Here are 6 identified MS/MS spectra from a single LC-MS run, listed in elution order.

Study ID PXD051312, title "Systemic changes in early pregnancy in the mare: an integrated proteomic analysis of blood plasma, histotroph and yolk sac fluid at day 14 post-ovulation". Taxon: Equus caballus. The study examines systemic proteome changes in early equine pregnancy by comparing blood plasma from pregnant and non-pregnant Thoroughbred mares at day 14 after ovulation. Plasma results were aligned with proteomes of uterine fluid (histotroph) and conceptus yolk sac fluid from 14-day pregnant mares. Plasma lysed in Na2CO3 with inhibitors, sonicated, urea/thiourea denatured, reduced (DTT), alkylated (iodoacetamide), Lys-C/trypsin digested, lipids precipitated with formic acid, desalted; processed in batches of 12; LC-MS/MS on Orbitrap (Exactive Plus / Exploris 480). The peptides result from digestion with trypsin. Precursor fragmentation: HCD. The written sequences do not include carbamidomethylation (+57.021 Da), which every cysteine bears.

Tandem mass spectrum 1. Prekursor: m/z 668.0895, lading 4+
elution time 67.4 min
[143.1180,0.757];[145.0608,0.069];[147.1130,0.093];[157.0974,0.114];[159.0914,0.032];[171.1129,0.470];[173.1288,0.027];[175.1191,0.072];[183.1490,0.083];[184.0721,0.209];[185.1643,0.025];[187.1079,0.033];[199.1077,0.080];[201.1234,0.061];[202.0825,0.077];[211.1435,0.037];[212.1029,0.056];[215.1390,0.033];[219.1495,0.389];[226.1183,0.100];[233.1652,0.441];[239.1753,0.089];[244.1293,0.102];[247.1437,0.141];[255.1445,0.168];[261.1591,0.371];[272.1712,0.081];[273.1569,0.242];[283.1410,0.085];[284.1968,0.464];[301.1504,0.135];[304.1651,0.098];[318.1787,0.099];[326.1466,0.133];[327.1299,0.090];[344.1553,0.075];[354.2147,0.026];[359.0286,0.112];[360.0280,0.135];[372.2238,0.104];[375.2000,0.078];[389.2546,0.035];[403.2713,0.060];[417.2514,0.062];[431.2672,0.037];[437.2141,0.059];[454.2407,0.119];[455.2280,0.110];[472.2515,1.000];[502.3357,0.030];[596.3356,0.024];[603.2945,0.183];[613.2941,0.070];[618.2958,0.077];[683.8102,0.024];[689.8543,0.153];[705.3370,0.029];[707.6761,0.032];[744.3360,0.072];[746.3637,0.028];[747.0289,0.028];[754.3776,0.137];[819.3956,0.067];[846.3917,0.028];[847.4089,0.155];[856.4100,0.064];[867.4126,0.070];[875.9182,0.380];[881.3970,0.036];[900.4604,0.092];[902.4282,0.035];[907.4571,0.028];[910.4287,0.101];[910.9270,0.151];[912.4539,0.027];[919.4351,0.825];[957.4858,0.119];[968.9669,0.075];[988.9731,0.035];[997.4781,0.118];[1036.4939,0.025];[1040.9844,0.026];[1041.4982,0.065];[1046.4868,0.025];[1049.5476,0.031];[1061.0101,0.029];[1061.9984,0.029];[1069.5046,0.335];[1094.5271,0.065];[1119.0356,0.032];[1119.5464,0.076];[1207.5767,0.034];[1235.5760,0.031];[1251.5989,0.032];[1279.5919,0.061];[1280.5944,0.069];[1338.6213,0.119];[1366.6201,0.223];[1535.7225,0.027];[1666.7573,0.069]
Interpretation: GILFVGSGVSGGEEGARHGPSLMPGGNK at M+2
ID confidence: secure
Share of listed intensity explained: 69%; Order taken from the database: G1-I2, G12-E13, G15-R17, P20-L22
What each peak is:
* 472.2515 = y5
* 919.4351 = y19(2+)
* 143.1180 = a2
* 171.1129 = b2
* 284.1968 = b3
* 219.1495 = int. FV-CO
* 875.9182 = y18(2+)
* 261.1591 = y2
* 1069.5046 = y23(2+)
* 184.0721 = int. GSG-H2O
* 603.2945 = y6
* 847.4089 = y17(2+)
* 689.8543 = y14(2+)
* 910.9270 = y19-NH3(2+)
* 247.1437 = int. FV
* 754.3776 = y15(2+)
* 301.1504 = y3-NH3
* 326.1466 = int. PGGN
* 957.4858 = y10
* 997.4781 = y21(2+)
* 157.0974 = int. VG
* 455.2280 = y5-NH3
* 244.1293 = y2-NH3
* 910.4287 = y19-H2O(2+)
* 318.1787 = y3
* 304.1651 = int. FVG
* 147.1130 = y1
* 900.4604 = y9
* 375.2000 = y4
* 202.0825 = int. GSG
* 1119.5464 = y24(2+) iso1
* 968.9669 = y20(2+)
* 867.4126 = y18-NH3(2+)
* 613.2941 = y19(3+)
* 145.0608 = int. GS
* 1094.5271 = y11
* 417.2514 = int. LFVG
* 201.1234 = int. SL
* 403.2713 = a4
* 212.1029 = int. PGG
* 431.2672 = b4
* 988.9731 = y21-NH3(2+)
* 187.1079 = int. VS
* 1119.0356 = y24(2+)
* 746.3637 = y24(3+)
* 173.1288 = int. SL-CO
* 1040.9844 = y22(2+)

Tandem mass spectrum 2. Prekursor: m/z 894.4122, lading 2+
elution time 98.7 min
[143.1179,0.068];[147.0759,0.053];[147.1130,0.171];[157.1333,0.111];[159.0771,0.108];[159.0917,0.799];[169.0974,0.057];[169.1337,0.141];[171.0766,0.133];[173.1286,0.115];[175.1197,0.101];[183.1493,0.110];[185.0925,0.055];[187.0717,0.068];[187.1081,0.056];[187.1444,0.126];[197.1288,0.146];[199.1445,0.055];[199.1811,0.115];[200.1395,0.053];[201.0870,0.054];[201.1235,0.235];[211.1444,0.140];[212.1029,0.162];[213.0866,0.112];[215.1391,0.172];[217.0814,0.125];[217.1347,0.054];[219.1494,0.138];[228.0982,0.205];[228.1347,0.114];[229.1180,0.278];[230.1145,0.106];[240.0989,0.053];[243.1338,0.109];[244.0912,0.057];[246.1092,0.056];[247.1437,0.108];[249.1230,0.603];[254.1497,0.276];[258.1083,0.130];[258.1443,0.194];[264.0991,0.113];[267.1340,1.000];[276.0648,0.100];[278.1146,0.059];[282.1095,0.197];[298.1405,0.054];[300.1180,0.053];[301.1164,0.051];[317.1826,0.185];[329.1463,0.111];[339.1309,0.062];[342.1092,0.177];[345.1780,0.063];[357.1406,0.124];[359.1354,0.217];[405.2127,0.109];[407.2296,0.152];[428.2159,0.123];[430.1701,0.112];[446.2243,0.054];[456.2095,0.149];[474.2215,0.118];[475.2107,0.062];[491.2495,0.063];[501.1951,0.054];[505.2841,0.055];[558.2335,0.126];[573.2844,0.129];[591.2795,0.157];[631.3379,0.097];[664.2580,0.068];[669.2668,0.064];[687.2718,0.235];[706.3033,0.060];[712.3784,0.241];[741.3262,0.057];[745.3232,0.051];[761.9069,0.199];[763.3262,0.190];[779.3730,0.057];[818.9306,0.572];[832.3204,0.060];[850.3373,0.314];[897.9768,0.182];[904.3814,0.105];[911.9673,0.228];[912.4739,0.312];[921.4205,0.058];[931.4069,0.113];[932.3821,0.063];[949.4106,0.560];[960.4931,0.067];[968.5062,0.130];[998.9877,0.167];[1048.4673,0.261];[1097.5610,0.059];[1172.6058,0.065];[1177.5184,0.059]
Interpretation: WGDAGAEYVVESTGVFT
ID confidence: secure
Mass error: +2.7 ppm; Share of listed intensity explained: 38%; Order taken from the database: W1-D3, G5-A6, S12-V15, F16-T17
What each peak is:
* 267.1340 = y2
* 159.0917 = W immonium
* 249.1230 = y2-H2O
* 949.4106 = b9
* 850.3373 = b8
* 1048.4673 = b10
* 687.2718 = b7
* 359.1354 = b3
* 228.0982 = int. STG-H2O
* 258.1443 = int. TGV
* 258.1083 = int. GAE
* 558.2335 = b6
* 931.4069 = b9-H2O
* 430.1701 = b4
* 329.1463 = int. AGAE
* 405.2127 = y4-H2O
* 669.2668 = b7-H2O
* 345.1780 = int. STGV
* 491.2495 = int. EYVV
* 832.3204 = b8-H2O
* 1177.5184 = b11
* 244.0912 = int. GDA
* 246.1092 = int. STG
* 240.0989 = int. GAE-H2O
* 301.1164 = int. GDAG

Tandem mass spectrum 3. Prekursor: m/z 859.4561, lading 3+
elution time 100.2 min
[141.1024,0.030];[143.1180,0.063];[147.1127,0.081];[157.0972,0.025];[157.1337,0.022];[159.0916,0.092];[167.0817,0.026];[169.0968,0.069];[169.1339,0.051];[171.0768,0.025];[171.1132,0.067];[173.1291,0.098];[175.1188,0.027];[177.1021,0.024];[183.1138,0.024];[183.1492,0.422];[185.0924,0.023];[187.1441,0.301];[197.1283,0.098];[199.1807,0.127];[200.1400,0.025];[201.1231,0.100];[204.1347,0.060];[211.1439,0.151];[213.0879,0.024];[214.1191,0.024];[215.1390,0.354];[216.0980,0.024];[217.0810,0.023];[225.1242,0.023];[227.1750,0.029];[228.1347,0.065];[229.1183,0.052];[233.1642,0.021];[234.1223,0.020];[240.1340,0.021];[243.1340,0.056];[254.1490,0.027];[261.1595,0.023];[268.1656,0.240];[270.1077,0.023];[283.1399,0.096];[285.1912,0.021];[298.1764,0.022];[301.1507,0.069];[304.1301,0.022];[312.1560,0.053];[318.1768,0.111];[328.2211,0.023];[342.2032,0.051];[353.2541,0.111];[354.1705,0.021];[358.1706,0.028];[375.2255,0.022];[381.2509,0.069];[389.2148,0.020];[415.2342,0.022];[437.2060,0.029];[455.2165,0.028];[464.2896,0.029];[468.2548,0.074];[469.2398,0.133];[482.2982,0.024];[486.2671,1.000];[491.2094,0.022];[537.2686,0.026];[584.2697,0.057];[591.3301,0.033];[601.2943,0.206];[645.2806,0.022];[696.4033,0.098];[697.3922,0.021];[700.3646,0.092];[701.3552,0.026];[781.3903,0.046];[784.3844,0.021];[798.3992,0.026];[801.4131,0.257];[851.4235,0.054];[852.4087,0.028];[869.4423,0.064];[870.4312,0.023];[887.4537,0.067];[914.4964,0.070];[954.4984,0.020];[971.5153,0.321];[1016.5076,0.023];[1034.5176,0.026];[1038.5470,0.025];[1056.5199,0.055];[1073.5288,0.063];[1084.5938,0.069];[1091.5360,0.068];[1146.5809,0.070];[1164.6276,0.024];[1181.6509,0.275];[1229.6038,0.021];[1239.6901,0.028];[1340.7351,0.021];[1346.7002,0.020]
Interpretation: TLITNDGTAFGVGFPIGITVDPANGK at M+1
ID confidence: secure
Share of listed intensity explained: 77%; Order taken from the database: T1-L2, T4-A9, V12-F14
What each peak is:
* 486.2671 = y5
* 183.1492 = int. PI-CO
* 215.1390 = b2
* 971.5153 = y10
* 187.1441 = a2
* 1181.6509 = y12
* 801.4131 = y8
* 268.1656 = int. PIG
* 601.2943 = y6
* 211.1439 = int. PI
* 469.2398 = y5-NH3
* 199.1807 = int. LI-CO
* 318.1768 = y3
* 201.1231 = int. TV
* 173.1291 = int. TV-CO
* 197.1283 = b2-H2O
* 283.1399 = int. PAN
* 700.3646 = y7
* 147.1127 = y1
* 914.4964 = y9
* 1084.5938 = y11
* 301.1507 = y6(2+)
* 381.2509 = int. PIGI
* 169.0968 = int. PA
* 1091.5360 = b11
* 887.4537 = b9
* 171.1132 = int. IG
* 869.4423 = b9-H2O
* 143.1180 = int. IG-CO
* 1073.5288 = b11-H2O
* 204.1347 = y2
* 584.2697 = y6-NH3
* 312.1560 = int. VDP
* 591.3301 = y12(2+)
* 141.1024 = int. PA-CO
* 227.1750 = int. LI
* 1034.5176 = b10
* 798.3992 = b8-H2O
* 157.0972 = int. GV
* 482.2982 = int. PIGIT
* 183.1138 = int. TV-H2O
* 216.0980 = int. TN
* 1164.6276 = y12-NH3
* 213.0879 = int. DP
* 214.1191 = int. GVG
* 328.2211 = b3
* 185.0924 = int. DP-CO
* 1016.5076 = b10-H2O
* 415.2342 = int. GFPI
* 784.3844 = y8-NH3
* 389.2148 = y4
* 954.4984 = y10-NH3

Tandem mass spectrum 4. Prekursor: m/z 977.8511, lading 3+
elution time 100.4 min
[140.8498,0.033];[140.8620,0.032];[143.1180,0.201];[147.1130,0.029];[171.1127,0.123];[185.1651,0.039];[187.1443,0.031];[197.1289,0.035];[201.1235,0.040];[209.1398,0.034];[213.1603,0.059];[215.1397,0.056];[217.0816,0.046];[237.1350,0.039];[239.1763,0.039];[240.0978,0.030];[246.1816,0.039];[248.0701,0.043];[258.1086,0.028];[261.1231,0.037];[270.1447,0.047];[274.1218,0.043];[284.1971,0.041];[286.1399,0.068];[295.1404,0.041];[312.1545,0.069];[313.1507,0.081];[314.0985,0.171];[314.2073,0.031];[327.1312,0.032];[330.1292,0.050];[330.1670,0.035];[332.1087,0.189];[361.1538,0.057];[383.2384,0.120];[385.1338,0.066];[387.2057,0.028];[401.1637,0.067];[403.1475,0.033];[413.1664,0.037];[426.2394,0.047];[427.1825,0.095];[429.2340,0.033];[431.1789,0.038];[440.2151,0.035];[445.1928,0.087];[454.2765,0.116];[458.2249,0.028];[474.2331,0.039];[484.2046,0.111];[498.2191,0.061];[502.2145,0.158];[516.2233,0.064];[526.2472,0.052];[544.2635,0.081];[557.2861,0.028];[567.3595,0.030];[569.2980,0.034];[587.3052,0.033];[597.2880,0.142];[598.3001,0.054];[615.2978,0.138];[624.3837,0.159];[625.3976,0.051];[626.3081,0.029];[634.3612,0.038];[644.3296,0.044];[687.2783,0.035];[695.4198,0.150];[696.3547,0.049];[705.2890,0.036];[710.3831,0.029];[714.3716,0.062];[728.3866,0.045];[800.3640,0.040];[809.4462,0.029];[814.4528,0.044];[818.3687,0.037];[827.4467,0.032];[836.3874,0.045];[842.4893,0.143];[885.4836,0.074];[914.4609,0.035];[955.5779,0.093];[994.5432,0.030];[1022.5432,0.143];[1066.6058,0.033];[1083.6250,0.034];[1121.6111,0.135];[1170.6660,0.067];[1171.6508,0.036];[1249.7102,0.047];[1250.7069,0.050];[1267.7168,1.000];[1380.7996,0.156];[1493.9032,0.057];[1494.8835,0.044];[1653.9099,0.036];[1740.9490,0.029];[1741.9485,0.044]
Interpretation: AVDDTIVLSSSTSCLLPSQLFAGLAHVK at M+2
ID confidence: secure
Share of listed intensity explained: 71%; Order taken from the database: A1-V2, S9-T12, C14-L15
What each peak is:
* 1267.7168 = y12
* 143.1180 = a2
* 332.1087 = int. DDT
* 314.0985 = int. DDT-H2O
* 624.3837 = y6
* 502.2145 = b5
* 1380.7996 = y13
* 695.4198 = y7
* 842.4893 = y8
* 597.2880 = b6-H2O
* 615.2978 = b6
* 171.1127 = b2
* 383.2384 = y3
* 454.2765 = y4
* 484.2046 = b5-H2O
* 955.5779 = y9
* 445.1928 = int. DDTI
* 313.1507 = int. PSQ
* 312.1545 = int. DTI-H2O
* 286.1399 = b3
* 1170.6660 = y11
* 401.1637 = b4
* 714.3716 = b7
* 213.1603 = int. IV
* 361.1538 = int. SCL
* 215.1397 = int. TI
* 1250.7069 = y12-H2O iso1
* 330.1292 = int. VDD
* 696.3547 = b7-H2O
* 1249.7102 = y12-H2O
* 217.0816 = int. DT
* 1741.9485 = y16 iso1
* 248.0701 = int. SC
* 274.1218 = int. CL
* 295.1404 = int. PSQ-H2O
* 201.1235 = int. LS
* 185.1651 = int. IV-CO
* 237.1350 = int. HV
* 246.1816 = y2
* 634.3612 = y12(2+)
* 431.1789 = int. VDDT
* 1653.9099 = y15
* 330.1670 = int. DTI
* 197.1289 = int. TI-H2O
* 209.1398 = int. HV-CO
* 1083.6250 = y10
* 587.3052 = a6
* 429.2340 = int. DTIV
* 1066.6058 = y10-NH3
* 827.4467 = b8
* 314.2073 = int. TIV
* 187.1443 = int. TI-CO
* 567.3595 = y5
* 147.1130 = y1
* 809.4462 = b8-H2O
* 1740.9490 = y16
* 387.2057 = int. CLL

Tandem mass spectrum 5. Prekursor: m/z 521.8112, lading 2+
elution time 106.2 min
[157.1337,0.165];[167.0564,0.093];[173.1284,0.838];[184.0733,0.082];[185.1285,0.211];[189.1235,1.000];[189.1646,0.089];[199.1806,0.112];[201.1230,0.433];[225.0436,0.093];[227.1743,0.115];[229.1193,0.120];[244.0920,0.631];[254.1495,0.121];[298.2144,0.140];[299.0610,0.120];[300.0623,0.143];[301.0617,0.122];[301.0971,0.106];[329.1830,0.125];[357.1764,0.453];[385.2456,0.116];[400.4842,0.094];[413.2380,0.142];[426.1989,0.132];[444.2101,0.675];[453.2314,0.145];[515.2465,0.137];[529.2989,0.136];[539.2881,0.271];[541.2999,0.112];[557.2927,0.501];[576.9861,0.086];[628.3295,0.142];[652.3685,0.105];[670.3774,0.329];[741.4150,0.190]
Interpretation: SLQDIIAILG
ID confidence: secure
Mass error: +0.8 ppm; Share of listed intensity explained: 79%; Order taken from the database: S1-L2, L9-G10
What each peak is:
* 189.1235 = y2
* 173.1284 = a2
* 444.2101 = b4
* 244.0920 = int. QD
* 557.2927 = b5
* 357.1764 = int. LQD
* 201.1230 = b2
* 670.3774 = b6
* 539.2881 = b5-H2O
* 185.1285 = int. IA
* 741.4150 = b7
* 157.1337 = int. IA-CO
* 413.2380 = int. DIIA
* 298.2144 = int. IIA
* 529.2989 = a5
* 426.1989 = b4-H2O
* 329.1830 = b3
* 229.1193 = int. DI
* 227.1743 = int. II
* 199.1806 = int. II-CO
* 652.3685 = b6-H2O

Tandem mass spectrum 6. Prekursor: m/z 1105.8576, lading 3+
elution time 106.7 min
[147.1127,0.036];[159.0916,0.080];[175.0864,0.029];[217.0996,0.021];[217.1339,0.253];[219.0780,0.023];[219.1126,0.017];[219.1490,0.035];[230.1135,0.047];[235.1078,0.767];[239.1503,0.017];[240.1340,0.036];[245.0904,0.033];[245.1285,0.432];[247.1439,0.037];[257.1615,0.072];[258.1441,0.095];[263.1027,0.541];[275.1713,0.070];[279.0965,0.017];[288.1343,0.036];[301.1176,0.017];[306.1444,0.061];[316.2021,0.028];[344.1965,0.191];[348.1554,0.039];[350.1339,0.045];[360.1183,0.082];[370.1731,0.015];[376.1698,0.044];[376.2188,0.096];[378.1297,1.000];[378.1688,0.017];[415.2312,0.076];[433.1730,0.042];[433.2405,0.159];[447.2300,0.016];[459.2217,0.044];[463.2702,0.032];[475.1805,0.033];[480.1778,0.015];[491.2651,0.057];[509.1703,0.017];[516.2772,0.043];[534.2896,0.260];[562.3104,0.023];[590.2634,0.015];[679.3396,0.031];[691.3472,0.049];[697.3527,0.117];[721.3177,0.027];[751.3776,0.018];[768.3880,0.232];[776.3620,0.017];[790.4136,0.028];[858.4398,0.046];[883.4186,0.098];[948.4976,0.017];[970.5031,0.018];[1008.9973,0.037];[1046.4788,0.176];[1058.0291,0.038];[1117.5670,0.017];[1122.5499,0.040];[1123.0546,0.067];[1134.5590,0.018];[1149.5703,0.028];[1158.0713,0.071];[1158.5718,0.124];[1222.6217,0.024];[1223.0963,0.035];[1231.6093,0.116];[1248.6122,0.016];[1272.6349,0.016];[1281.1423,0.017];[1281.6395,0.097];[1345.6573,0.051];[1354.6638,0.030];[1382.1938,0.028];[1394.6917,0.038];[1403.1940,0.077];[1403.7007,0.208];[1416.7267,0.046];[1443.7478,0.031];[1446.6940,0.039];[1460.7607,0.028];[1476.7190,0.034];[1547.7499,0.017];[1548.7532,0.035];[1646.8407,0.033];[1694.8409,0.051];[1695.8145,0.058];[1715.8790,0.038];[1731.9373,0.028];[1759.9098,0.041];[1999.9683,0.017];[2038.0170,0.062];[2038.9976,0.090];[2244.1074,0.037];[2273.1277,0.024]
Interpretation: DFDMPFVFAEVNADRITWIYDAYTGTQK at M+2
ID confidence: secure
Share of listed intensity explained: 83%; Order taken from the database: D1-F2, V11-D14, R15-I16, W18-I19
What each peak is:
* 378.1297 = b3
* 235.1078 = a2
* 263.1027 = b2
* 245.1285 = int. PF
* 534.2896 = y5
* 217.1339 = int. PF-CO
* 768.3880 = y7
* 1403.7007 = y24(2+) iso1
* 344.1965 = int. PFV
* 1046.4788 = y9
* 433.2405 = y4
* 1158.5718 = y20(2+) iso1
* 697.3527 = y6
* 1231.6093 = y21(2+)
* 883.4186 = y8
* 1281.6395 = y22(2+) iso1
* 376.2188 = y3
* 258.1441 = y2-NH3
* 360.1183 = b3-H2O
* 159.0916 = W immonium
* 1403.1940 = y24(2+)
* 415.2312 = y4-H2O
* 257.1615 = y2-H2O
* 1158.0713 = y20(2+)
* 275.1713 = y2
* 1123.0546 = y19(2+) iso1
* 491.2651 = int. PFVF
* 1345.6573 = y11
* 691.3472 = int. PFVFAE
* 230.1135 = int. TQ
* 858.4398 = y14(2+)
* 350.1339 = a3
* 376.1698 = int. MPF
* 516.2772 = y5-H2O
* 1122.5499 = y19(2+)
* 348.1554 = int. FAE
* 1446.6940 = y12
* 1394.6917 = y24-NH3(2+)
* 1715.8790 = y14
* 1058.0291 = y18(2+)
* 247.1439 = int. FV
* 2244.1074 = y19
* 288.1343 = int. TW
* 147.1127 = y1
* 1223.0963 = y21-NH3(2+)
* 219.1490 = int. FV-CO
* 245.0904 = b2-H2O
* 679.3396 = y6-H2O
* 1354.6638 = y23(2+)
* 509.1703 = b4
* 279.0965 = int. YD
* 219.1126 = int. FA
* 1281.1423 = y22(2+)
* 1272.6349 = y22-NH3(2+)